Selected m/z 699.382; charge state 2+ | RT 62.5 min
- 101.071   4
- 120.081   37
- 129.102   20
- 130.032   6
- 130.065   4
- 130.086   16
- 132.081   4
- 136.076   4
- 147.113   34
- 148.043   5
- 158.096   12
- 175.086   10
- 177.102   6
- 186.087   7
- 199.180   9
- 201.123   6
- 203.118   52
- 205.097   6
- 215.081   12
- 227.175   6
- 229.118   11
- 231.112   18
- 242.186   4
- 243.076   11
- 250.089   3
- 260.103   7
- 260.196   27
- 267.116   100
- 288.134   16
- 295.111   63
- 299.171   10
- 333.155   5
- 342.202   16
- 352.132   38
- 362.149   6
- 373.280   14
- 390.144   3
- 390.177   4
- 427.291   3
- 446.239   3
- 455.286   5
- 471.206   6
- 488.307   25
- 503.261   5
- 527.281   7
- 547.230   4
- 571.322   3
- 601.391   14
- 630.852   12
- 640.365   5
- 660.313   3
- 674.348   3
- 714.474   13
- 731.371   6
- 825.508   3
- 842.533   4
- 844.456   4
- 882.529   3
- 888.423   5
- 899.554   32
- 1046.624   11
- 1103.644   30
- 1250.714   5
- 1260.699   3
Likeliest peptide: M(ox)FGFGQLIDILK, very strong
Calculated monoisotopic mass: 1396.7425 Da; Bond coverage: 11 of 11; Source protein: Phosphate acetyltransferase (pta, C7GFE6); Location: 20-31; Measured neutral mass: 1396.749 Da
Peaks accounted for:
imm. Q: 101.071
imm. F: 120.081
y(1)-H2O: 129.102
y(1)-NH3: 130.086
y(1): 147.113
internal-FG-CO: 177.102
internal-GQ: 186.087
internal-LI-CO: 199.180
internal-ID-CO: 201.123
internal-FG: 205.097
internal-LI: 227.175
internal-ID: 229.118
b(2)-CH4SO: 231.112
y(2)-H2O: 242.186
y(2): 260.196
a(2): 267.116
b(3)-CH4SO: 288.134
b(2): 295.111
internal-GQL: 299.171
internal-FGQ: 333.155
internal-LID: 342.202
b(3): 352.132
y(3): 373.280
internal-GFGQ: 390.177
internal-FGQL: 446.239
internal-LIDI: 455.286
y(4): 488.307
y(5): 601.391
y(6): 714.474
y(7)-NH3: 825.508
y(7): 842.533
y(8)-NH3: 882.529
y(8): 899.554
y(9): 1046.624
y(10): 1103.644
y(11): 1250.714

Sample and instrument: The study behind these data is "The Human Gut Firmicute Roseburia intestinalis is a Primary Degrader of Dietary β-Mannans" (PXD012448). Species sampled: Roseburia intestinalis L1-82. The sample: strain: L1-82; genome: PRJNA30005; medium: YCFA with 0.5% glucose; time: mid-exponential phase. Protease for the digest: trypsin. Setup: Q Exactive, HCD.